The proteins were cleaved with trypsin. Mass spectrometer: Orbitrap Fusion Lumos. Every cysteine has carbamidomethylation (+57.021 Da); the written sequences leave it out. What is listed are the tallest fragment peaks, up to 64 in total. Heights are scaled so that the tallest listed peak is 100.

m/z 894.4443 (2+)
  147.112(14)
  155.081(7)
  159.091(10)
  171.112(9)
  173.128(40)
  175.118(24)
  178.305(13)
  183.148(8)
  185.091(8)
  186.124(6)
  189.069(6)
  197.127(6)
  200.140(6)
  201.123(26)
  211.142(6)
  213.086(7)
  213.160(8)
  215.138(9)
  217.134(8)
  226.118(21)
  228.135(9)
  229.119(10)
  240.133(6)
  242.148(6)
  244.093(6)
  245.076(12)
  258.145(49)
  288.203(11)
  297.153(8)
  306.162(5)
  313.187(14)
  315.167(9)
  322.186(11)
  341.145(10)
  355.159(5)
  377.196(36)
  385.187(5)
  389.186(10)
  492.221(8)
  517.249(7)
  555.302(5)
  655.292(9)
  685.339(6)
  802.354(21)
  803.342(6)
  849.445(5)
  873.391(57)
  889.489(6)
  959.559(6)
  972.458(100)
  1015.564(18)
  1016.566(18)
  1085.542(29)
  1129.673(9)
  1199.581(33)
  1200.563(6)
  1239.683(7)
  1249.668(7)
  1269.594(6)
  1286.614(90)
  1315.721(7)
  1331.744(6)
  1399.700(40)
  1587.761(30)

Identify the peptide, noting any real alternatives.
1) TVGM(+15.99)LANIVAFYDMAR	98%

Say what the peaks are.
175.118 y1+, 377.196 y3+, 492.221 y4+, 802.354 y6+, 873.391 y7+, 972.458 y8+, 1085.542 y9+, 1199.581 y10+, 1587.761 y14+, 201.123 b2+, 258.145 b3+, 240.133 b3-H2O+, 685.339 b7-H2O+, 173.128 a2+, 171.112 VA internal, 200.140 NI-CO internal, 213.160 IV internal, 228.135 NI internal, 389.186 GM(+15.99)LA internal

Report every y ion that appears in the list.
y1, y3, y4, y6, y7, y8, y9, y10 and y14.

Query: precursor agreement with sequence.
The expected m/z is 894.4446, making the error -0.3 ppm.

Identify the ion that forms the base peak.
For m/z 972.458, the assignment is y8+: the last 8 residues (VAFYDMAR), charge 1+.